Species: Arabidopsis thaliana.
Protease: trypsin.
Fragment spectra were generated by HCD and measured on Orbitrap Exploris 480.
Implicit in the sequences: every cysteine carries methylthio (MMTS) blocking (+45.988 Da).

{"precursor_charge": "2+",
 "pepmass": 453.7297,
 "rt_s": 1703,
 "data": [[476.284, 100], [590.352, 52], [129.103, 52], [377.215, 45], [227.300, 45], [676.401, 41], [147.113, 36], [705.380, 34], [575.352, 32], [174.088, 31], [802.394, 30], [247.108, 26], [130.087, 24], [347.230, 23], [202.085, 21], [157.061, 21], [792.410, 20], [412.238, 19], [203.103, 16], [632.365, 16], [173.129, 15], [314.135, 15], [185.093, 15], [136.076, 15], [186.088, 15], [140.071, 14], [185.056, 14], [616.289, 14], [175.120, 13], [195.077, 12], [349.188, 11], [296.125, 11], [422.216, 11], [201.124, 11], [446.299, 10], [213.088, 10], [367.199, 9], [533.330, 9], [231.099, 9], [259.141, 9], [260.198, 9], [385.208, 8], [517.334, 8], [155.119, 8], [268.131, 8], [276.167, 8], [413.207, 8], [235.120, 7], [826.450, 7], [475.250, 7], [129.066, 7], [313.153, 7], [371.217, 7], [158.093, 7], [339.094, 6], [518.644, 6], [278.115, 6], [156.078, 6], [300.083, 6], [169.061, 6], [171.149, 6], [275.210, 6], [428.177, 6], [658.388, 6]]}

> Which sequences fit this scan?
* NSDGSVSIK (99%)

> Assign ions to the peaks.
129.10	y1-H2O
130.09	y1-NH3
147.11	y1
174.09	a2
185.06	b2-NH3
202.09	b2
260.20	y2
300.08	b3-NH3
347.23	y3
446.30	y4
533.33	y5
590.35	y6
705.38	y7
792.41	y8

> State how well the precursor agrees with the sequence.
Since the calculated m/z is 453.7300, the error works out to -0.6 ppm.

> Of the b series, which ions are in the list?
b2.

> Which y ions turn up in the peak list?
y1, y2, y3, y4, y5, y6, y7 and y8.

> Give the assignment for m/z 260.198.
The peak at m/z 260.198 belongs to y2, i.e. the last 2 residues (IK), charge 1+.